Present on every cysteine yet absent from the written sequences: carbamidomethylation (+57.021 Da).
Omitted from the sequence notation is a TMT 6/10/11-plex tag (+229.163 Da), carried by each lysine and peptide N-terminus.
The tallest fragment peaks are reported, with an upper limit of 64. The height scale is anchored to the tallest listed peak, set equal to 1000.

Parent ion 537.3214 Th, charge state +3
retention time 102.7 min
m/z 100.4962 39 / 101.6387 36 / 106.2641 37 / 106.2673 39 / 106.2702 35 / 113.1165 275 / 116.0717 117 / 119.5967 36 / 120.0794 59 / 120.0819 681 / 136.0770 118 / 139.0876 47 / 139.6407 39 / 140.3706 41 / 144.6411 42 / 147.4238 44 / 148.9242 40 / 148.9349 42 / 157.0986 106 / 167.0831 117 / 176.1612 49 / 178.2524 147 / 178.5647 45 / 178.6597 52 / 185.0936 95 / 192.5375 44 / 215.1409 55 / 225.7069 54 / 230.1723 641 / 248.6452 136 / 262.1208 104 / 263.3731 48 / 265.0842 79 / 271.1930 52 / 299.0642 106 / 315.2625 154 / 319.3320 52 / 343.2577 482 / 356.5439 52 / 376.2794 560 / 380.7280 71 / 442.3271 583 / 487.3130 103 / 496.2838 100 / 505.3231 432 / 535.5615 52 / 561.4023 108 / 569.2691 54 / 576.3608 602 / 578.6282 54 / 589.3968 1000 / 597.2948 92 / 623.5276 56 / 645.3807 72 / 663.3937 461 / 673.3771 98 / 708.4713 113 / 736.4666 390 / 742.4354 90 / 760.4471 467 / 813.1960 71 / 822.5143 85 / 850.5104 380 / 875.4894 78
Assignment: IVFFNPSAEK
Reliability: 99%
PTMs: only the fixed ones
Chemical formula: C71[13C]8H122N14[15N]2O19
Calculated mass: 1608.9281 Da
Mass error: +8.8 ppm
Intensity explained: 74%
Bonds covered: 9 of 9
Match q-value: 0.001
Protein match: PAS modulated sigma54 specific transcriptional regulator, Fis family (Dhaf_2866, B8FXH0)
Residues: 163-172
Protein's organism: Desulfitobacterium hafniense
Neutral mass: 1608.942 Da
Assigned peaks: 120.0819 = imm F, 157.0986 = int(PS-CO), 167.0831 = int(PS-H2O), 185.0936 = int(PS), 230.1723 = tag ion, 262.1208 = int(FN), 315.2625 = a1, 343.2577 = b1, 376.2794 = y1, 380.7280 = y5^2, 442.3271 = b2, 487.3130 = y2-H2O, 505.3231 = y2, 561.4023 = a3, 576.3608 = y3, 589.3968 = b3, 645.3807 = y4-H2O, 663.3937 = y4, 708.4713 = a4, 736.4666 = b4, 742.4354 = y5-H2O, 760.4471 = y5, 822.5143 = a5, 850.5104 = b5

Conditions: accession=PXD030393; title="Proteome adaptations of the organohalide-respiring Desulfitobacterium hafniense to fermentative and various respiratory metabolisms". The biological source of the sample is Desulfitobacterium hafniense DCB-2. The digesting enzyme was trypsin. The measurements used Orbitrap Fusion Lumos as the mass spectrometer and HCD for fragmentation.